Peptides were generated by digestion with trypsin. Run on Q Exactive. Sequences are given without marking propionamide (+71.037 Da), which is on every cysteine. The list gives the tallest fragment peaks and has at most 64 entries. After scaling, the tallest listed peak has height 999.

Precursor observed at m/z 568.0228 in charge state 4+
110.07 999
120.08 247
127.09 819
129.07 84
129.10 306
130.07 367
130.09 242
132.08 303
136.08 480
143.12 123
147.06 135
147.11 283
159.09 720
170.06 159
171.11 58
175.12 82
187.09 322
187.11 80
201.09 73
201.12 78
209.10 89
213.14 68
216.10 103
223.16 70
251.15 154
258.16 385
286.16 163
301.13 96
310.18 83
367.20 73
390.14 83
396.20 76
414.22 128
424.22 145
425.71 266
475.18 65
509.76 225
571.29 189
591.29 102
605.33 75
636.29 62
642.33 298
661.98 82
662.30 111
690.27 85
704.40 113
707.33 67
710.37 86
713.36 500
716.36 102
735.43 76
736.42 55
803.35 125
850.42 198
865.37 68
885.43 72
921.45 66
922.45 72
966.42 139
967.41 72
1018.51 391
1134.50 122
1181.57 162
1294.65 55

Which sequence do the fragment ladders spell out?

Precursor neutral mass is 2268.062 Da (m/z 568.0228, charge state 4+).

For the y series, read from the C-terminus and start from water plus a proton (19.018):
y1 147.11: +128.09 = K
y2 310.18: +163.07 = Y
y3 367.20: +57.02 = G
y4 424.22: +57.02 = G
y5 571.29: +147.07 = F
y6 642.33: +71.04 = A
y7 713.36: +71.03 = A
y8 850.42: +137.06 = H
y9 921.45: +71.03 = A
y10 1018.51: +97.06 = P
y11 1181.57: +163.06 = Y
y12 1294.65: +113.08 = L/I
MH+ exceeds the last y ion by 974.42, corresponding to an open gap

Result: [974.42]LYPAHAAFGGYK, incomplete where a mass is shown. Read L as L or I.

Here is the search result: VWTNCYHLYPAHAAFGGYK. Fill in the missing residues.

VWTNC[+71.0371]YH accounts for the 974.42 gap (calc. 974.407).
Calculated mass 2268.057 Da; observed 2268.062 Da.

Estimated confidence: confident
Peaks accounted for:
mz,ion
110.07,immonium H
120.08,immonium F
129.10,y1-H2O
130.09,y1-NH3
136.08,immonium Y
147.11,y1
159.09,immonium W
209.10,internal-AH
216.10,internal-TN
223.16,internal-HL-CO
251.15,internal-HL
258.16,a2
286.16,b2
301.13,internal-YH
310.18,y2
367.20,y3
390.14,internal-TNC
414.22,internal-YHL
424.22,y4
425.71,y8++
475.18,internal-CYH
509.76,y10++
571.29,y5
591.29,y11++
642.33,y6
661.98,y17+++
713.36,y7
716.36,y13++
850.42,y8
921.45,y9
922.45,y9 iso1
1018.51,y10
1181.57,y11
1294.65,y12